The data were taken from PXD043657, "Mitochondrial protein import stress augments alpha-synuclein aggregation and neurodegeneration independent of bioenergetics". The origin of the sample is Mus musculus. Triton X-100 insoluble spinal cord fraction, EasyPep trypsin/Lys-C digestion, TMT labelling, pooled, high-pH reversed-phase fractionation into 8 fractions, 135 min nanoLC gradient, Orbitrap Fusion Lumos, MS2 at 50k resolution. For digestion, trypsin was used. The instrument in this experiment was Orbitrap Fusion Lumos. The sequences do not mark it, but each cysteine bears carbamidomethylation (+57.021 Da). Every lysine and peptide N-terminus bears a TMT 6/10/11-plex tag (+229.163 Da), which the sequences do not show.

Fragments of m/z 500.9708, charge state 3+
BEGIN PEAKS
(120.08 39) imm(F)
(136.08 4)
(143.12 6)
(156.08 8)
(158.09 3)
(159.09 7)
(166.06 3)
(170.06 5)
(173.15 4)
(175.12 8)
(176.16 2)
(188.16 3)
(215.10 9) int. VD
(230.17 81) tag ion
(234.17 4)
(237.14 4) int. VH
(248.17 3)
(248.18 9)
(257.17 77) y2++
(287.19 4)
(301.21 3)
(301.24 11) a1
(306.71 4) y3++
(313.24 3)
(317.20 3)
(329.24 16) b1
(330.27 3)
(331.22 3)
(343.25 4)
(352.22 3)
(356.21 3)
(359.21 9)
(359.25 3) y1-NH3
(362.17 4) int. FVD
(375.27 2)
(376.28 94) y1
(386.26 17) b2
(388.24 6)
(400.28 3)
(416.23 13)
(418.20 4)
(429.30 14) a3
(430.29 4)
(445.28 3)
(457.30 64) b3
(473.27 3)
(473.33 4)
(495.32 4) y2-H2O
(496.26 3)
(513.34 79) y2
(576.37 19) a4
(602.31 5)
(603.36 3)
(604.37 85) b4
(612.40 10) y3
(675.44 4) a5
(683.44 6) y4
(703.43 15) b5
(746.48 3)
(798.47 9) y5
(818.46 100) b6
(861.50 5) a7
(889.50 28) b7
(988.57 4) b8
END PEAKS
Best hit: VGAFVDAVHK (confidence 99%)
Precursor error: +2.6 ppm
Protein match: Uroporphyrinogen decarboxylase (Urod, P70697)
Position in protein: 350-359
Order not fixed by the main ion series: none